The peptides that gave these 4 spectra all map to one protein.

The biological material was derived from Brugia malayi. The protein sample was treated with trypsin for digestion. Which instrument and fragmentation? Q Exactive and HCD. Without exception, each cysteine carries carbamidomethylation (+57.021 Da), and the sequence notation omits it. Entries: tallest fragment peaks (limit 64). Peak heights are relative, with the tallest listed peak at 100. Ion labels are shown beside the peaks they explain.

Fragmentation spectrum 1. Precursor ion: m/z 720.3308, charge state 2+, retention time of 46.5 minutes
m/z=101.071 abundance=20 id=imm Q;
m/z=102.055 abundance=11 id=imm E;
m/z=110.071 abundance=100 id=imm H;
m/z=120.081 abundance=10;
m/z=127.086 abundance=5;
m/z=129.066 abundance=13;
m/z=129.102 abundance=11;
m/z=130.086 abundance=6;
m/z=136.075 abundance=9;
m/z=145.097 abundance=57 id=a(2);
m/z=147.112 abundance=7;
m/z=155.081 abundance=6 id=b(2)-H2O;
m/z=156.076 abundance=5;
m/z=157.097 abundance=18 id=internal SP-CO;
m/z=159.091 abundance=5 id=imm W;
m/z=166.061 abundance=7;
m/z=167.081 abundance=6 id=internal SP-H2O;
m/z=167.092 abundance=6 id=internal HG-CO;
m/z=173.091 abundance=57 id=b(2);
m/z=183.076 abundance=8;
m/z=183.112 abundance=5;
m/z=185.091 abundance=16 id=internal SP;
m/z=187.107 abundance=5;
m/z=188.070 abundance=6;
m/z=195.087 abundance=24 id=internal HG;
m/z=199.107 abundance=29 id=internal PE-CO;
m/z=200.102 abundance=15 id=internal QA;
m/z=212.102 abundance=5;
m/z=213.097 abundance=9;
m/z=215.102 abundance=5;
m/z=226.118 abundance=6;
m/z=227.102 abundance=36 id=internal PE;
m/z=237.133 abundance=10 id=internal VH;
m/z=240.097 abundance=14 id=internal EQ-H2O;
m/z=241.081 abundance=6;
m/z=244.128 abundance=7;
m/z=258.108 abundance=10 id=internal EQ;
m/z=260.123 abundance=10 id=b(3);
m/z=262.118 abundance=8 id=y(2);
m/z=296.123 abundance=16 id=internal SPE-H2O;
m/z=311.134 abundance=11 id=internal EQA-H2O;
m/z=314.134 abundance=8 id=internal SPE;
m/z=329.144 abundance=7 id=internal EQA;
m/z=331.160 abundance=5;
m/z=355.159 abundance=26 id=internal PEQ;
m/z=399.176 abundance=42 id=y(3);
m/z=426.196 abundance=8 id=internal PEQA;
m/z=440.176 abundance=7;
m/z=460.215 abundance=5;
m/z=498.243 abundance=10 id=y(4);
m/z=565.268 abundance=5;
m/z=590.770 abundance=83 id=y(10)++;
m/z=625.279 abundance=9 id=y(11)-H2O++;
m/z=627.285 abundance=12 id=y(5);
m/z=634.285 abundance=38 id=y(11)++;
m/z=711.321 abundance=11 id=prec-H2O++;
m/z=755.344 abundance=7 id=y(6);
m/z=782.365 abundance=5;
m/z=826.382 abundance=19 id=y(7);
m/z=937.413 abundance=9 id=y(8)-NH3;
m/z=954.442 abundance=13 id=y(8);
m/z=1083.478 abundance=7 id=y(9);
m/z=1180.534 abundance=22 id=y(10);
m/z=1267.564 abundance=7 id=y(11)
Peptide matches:
1. TASPEQAQEVHGW, 99%

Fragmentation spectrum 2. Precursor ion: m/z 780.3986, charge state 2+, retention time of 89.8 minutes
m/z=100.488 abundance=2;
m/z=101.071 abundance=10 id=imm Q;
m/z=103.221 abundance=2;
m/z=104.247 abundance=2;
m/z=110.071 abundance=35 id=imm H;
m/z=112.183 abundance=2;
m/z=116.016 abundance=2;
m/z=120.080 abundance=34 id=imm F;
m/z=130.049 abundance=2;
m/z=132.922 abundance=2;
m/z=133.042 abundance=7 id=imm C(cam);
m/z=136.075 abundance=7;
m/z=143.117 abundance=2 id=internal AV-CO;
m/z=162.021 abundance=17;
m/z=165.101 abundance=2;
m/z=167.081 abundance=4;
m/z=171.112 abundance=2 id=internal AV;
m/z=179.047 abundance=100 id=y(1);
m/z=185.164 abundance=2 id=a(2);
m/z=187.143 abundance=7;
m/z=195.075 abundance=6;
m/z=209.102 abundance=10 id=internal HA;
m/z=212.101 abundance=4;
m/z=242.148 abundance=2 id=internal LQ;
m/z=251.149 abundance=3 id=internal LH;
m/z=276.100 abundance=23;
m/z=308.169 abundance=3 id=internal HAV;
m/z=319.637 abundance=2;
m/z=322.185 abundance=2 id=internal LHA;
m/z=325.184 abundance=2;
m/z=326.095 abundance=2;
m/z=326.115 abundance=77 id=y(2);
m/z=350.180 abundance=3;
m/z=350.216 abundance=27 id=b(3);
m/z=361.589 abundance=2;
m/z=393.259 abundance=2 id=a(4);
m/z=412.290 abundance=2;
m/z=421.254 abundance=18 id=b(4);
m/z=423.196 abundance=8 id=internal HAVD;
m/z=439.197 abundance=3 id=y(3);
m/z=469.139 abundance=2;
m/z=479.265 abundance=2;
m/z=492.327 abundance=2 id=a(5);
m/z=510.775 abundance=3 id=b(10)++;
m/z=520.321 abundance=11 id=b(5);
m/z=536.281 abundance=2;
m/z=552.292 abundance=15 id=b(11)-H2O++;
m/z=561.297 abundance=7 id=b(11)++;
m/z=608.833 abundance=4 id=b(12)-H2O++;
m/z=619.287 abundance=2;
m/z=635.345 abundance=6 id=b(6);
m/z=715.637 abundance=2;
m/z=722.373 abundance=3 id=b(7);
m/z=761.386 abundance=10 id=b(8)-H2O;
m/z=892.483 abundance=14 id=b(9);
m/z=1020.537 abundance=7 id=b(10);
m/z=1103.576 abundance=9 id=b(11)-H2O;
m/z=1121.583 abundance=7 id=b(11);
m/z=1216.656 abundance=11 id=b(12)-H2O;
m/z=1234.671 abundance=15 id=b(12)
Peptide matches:
1. VLHAVDSGLQTIFC, 99%

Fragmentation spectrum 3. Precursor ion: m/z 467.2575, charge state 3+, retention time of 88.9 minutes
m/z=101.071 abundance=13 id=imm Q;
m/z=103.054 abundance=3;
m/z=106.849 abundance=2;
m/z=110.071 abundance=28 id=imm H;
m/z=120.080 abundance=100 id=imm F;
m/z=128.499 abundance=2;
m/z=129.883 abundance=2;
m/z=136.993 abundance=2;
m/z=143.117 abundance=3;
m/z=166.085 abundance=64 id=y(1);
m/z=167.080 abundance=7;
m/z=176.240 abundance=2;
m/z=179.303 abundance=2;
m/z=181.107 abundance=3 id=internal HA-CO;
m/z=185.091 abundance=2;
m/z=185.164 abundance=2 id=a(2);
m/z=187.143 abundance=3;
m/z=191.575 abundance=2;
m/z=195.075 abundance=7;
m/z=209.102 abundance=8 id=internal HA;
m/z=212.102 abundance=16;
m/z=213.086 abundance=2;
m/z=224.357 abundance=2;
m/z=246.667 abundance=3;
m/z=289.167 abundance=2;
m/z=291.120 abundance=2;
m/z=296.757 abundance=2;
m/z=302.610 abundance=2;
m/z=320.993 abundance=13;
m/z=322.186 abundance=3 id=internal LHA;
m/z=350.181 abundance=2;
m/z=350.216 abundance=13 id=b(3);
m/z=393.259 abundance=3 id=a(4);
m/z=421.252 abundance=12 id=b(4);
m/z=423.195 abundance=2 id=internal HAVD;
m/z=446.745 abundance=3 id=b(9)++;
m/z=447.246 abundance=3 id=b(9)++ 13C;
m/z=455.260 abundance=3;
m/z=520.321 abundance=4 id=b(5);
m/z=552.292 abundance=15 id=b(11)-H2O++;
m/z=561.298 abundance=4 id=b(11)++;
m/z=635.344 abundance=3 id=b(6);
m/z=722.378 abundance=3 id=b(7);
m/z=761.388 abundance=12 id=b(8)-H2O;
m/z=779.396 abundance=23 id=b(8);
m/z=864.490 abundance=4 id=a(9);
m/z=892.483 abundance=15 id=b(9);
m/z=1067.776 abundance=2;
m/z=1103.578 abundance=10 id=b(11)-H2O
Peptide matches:
1. VLHAVDSGLQTIF, 99%

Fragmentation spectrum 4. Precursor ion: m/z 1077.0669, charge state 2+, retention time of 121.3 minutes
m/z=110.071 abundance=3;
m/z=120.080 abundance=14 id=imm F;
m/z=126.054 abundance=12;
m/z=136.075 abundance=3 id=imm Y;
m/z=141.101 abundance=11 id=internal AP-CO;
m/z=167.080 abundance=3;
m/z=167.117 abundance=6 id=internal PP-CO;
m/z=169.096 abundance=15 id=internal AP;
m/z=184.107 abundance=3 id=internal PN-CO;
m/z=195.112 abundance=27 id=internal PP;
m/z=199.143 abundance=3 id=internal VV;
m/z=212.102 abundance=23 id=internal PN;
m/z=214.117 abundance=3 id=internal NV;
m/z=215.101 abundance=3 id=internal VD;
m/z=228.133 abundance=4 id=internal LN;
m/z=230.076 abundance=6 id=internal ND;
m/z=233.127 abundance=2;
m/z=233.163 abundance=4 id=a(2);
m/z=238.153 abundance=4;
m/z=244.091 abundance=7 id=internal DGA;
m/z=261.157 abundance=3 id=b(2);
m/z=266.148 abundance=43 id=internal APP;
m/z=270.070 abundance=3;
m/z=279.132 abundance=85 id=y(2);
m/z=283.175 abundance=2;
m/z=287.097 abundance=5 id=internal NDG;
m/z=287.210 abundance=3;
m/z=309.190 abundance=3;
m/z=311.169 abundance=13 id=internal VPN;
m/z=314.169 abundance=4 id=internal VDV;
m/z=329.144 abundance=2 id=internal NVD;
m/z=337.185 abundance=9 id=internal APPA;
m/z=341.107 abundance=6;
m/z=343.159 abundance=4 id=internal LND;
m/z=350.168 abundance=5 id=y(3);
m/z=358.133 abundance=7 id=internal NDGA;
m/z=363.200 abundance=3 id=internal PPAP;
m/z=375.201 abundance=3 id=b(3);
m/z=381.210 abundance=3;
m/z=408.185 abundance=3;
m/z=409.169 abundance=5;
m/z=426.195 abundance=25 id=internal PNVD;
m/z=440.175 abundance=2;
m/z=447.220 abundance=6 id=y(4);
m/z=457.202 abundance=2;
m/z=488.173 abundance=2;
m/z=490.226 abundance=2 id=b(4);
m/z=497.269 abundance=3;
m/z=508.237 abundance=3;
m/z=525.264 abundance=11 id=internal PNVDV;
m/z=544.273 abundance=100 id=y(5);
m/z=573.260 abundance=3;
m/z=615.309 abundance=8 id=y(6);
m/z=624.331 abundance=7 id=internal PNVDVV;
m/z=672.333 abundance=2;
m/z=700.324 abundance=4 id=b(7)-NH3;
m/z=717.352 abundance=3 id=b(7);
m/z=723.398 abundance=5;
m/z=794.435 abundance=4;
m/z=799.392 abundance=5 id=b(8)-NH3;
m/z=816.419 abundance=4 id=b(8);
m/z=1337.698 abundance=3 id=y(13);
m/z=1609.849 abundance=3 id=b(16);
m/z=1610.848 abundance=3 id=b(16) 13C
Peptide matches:
1. FLNDGAVVPNVDVVVAPPAPY, 99%

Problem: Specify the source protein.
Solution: Triosephosphate isomerase (bma-tpi-1, A0A0J9YA50).

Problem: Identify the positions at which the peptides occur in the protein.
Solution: FLNDGAVVPNVDVVVAPPAPY (26-46), VLHAVDSGLQTIF (112-124), VLHAVDSGLQTIFC (112-125), TASPEQAQEVHGW (174-186).

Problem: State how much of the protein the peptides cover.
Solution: covered=48; length=247 residues; coverage=19%